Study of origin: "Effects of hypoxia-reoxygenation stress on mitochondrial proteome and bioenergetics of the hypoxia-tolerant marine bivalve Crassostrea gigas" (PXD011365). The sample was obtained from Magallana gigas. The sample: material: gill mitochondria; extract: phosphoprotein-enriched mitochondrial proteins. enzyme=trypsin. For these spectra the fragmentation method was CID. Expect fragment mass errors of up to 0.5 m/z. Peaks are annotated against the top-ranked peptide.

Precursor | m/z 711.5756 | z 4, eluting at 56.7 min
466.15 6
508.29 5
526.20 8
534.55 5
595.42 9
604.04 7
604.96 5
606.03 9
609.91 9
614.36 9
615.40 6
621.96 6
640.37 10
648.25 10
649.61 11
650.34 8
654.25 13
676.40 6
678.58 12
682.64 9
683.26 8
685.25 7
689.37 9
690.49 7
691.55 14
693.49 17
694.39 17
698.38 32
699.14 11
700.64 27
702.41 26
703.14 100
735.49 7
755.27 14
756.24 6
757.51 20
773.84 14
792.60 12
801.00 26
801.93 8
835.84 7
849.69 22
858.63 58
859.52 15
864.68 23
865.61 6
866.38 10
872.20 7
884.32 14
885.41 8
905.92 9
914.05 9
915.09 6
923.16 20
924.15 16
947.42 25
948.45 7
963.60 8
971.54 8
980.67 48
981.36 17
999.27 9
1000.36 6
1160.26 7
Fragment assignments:
| m/z | ion |
|---|---|
| 614.36 | y11²⁺ |
| 700.64 | y13²⁺ |
| 757.51 | y14²⁺ |
| 801.00 | y15²⁺ |
| 858.63 | y16²⁺ |
| 923.16 | y17²⁺ |
| 980.67 | y18²⁺ |
| 654.25 | y18³⁺ |
| 526.20 | b5 |
| 640.37 | b6 |
| 755.27 | b7 |
| 884.32 | b8 |
| 999.27 | b9 |
| 508.29 | b5-H2O |
| 864.68 | y24³⁺ or y8 |
| 866.38 | b8-H2O or b24³⁺ |
| 981.36 | b9-H2O or b18-H2O²⁺ |
| 756.24 | b7 13C |
| 885.41 | b8 13C |
| 1000.36 | b9 13C |
Peptide call: DHSSVNDEDEDSNTALHLATLHGHTK (prob. 99%)
Molecular formula: C116H179N37O47 | Calculated monoisotopic mass: 2842.2754 Da | Matched intensity: 39% | Measured neutral mass: 2842.273 Da